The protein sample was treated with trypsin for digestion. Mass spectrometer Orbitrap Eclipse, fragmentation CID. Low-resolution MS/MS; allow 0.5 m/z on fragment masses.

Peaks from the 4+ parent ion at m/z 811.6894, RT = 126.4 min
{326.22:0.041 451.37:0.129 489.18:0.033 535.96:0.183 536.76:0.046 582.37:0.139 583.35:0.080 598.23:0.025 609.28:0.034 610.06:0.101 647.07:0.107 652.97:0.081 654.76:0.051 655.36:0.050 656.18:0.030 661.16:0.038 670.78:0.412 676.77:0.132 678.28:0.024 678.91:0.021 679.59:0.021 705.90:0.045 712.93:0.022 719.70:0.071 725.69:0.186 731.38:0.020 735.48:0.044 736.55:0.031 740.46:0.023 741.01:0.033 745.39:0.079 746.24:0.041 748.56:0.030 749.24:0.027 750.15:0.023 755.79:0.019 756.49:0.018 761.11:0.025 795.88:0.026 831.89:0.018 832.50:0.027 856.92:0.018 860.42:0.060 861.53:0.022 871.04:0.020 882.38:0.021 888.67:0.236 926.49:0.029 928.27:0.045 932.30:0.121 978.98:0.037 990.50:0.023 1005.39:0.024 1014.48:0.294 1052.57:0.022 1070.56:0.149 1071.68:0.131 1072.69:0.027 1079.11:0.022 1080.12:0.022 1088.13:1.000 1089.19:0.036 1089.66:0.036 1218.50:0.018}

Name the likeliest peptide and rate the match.
(tmtpro)-AQVHLDQVITSPFNTAFPLDYMK(tmtpro) 99%

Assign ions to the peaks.
1014.48: b16^2; 535.96: y6^2; 1070.56: y6; 582.37: y2; 451.37: y1; 745.39: y3; 860.42: y4; 746.24: y3+i; 609.28: y7^2; 740.46: b4; 861.53: y4+i; 1052.57: y6-H2O

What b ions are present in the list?
b4 and b16.